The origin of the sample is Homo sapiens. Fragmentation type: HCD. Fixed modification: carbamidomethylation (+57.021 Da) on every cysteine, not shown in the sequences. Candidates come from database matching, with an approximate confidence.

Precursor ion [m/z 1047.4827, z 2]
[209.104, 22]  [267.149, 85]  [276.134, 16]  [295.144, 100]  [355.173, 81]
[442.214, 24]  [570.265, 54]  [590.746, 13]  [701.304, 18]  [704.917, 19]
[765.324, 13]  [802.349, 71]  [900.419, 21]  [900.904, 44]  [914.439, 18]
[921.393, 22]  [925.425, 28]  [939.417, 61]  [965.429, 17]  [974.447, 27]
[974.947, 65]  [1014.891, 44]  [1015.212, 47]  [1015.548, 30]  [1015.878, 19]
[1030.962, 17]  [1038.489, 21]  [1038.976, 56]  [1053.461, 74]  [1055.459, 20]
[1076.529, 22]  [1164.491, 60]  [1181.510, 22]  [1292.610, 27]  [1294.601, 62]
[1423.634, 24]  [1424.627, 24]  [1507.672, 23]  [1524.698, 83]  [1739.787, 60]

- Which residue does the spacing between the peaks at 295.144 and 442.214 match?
  The gap is 147.070, which matches phenylalanine (F), residue mass 147.068.

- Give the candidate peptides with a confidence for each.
  1) FFFQTELQNHTMSQHAQ, near certain

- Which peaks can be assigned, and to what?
  355.173 y3, 701.304 y6, 802.349 y7, 939.417 y8, 1053.461 y9, 1181.510 y10, 1294.601 y11, 1423.634 y12, 900.419 y15(2+), 295.144 b2, 442.214 b3, 570.265 b4, 1292.610 b10, 1524.698 b12, 1739.787 b14, 974.447 b16(2+), 921.393 y8-H2O, 1164.491 y10-NH3, 1507.672 b12-NH3, 267.149 a2, 1038.976 p-NH3(2+), 209.104 int HA, 276.134 int FQ, 1424.627 y12 13C